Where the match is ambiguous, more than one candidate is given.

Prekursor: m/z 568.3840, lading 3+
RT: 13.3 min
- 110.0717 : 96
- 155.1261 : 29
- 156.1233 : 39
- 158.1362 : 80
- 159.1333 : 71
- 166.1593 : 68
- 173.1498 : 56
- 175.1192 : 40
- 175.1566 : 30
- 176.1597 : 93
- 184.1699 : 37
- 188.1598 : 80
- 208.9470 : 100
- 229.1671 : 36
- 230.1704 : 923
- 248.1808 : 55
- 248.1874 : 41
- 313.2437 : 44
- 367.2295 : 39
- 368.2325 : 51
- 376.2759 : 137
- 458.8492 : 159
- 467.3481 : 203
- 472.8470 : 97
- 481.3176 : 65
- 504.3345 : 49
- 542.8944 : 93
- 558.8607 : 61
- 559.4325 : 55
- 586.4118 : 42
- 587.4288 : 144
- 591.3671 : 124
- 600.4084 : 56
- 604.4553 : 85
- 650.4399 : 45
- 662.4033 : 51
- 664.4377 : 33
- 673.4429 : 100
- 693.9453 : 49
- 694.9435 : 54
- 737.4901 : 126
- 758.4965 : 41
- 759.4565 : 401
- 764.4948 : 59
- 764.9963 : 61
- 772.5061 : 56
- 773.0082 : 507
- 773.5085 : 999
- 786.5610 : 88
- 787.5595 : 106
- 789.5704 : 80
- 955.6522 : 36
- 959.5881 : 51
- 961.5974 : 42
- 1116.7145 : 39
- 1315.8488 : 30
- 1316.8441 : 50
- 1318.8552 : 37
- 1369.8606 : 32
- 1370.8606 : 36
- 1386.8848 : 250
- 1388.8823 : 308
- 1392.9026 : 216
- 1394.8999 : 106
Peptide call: [TMT6plex]-K[TMT6plex]K[TMT6plex]PASQK[TMT6plex], 99%
Modified residues: a TMT 6/10/11-plex tag on the N-terminus, a TMT 6/10/11-plex tag on K1, a TMT 6/10/11-plex tag on K2 and a TMT 6/10/11-plex tag on K7
Mass error: +1.5 ppm
Explained intensity: 29%
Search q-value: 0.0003
Order taken from the database: none
Peak annotations:
- 110.0717 : 96 = none
- 155.1261 : 29 = none
- 156.1233 : 39 = none
- 158.1362 : 80 = none
- 159.1333 : 71 = none
- 166.1593 : 68 = none
- 173.1498 : 56 = none
- 175.1192 : 40 = none
- 175.1566 : 30 = none
- 176.1597 : 93 = none
- 184.1699 : 37 = none
- 188.1598 : 80 = none
- 208.9470 : 100 = none
- 229.1671 : 36 = none
- 230.1704 : 923 = intact tag
- 248.1808 : 55 = none
- 248.1874 : 41 = none
- 313.2437 : 44 = none
- 367.2295 : 39 = none
- 368.2325 : 51 = none
- 376.2759 : 137 = y1
- 458.8492 : 159 = none
- 467.3481 : 203 = none
- 472.8470 : 97 = b2(2+)
- 481.3176 : 65 = none
- 504.3345 : 49 = y2
- 542.8944 : 93 = none
- 558.8607 : 61 = y6(2+)
- 559.4325 : 55 = a1
- 586.4118 : 42 = none
- 587.4288 : 144 = b1
- 591.3671 : 124 = y3
- 600.4084 : 56 = b5(2+)
- 604.4553 : 85 = none
- 650.4399 : 45 = none
- 662.4033 : 51 = y4
- 664.4377 : 33 = b6(2+)
- 673.4429 : 100 = none
- 693.9453 : 49 = none
- 694.9435 : 54 = none
- 737.4901 : 126 = none
- 758.4965 : 41 = none
- 759.4565 : 401 = y5
- 764.4948 : 59 = none
- 764.9963 : 61 = none
- 772.5061 : 56 = none
- 773.0082 : 507 = none
- 773.5085 : 999 = none
- 786.5610 : 88 = none
- 787.5595 : 106 = none
- 789.5704 : 80 = none
- 955.6522 : 36 = none
- 959.5881 : 51 = none
- 961.5974 : 42 = none
- 1116.7145 : 39 = y6
- 1315.8488 : 30 = none
- 1316.8441 : 50 = none
- 1318.8552 : 37 = none
- 1369.8606 : 32 = none
- 1370.8606 : 36 = none
- 1386.8848 : 250 = none
- 1388.8823 : 308 = none
- 1392.9026 : 216 = none
- 1394.8999 : 106 = none

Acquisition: In terms of species, the sample is from Homo sapiens. Sample conditions: run type: fraction series; material: cells; fraction: 8. enzyme=trypsin. Spectra were recorded on Q Exactive HF using HCD fragmentation.